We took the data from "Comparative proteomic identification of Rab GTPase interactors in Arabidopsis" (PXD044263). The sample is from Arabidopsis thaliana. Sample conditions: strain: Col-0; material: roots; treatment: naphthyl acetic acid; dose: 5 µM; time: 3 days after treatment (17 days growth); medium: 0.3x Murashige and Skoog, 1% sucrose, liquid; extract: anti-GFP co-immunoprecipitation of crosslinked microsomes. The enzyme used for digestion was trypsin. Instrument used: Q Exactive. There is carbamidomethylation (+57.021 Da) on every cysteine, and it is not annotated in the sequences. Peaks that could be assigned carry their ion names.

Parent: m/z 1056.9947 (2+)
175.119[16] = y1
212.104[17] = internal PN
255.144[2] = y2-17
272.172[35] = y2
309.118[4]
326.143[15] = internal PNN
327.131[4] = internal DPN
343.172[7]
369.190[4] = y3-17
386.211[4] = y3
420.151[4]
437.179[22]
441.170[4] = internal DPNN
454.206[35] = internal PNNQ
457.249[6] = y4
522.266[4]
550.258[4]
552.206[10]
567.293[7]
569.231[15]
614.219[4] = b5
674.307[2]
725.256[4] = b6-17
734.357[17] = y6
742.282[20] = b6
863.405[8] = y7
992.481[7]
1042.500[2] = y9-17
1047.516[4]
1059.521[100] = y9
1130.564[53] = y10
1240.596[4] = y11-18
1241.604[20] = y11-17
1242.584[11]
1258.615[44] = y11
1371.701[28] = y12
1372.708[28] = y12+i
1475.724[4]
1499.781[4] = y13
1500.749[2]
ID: [Acetyl]-MDPNNQIQAPVENYANPR
Match probability: 0.99
Modifications: acetylation on the N-terminus
Elemental formula: C89H137N27O31S
Intensity explained: 82%
Backbone bonds with an ion: 11 of 17
Measured neutral mass: 2111.975 Da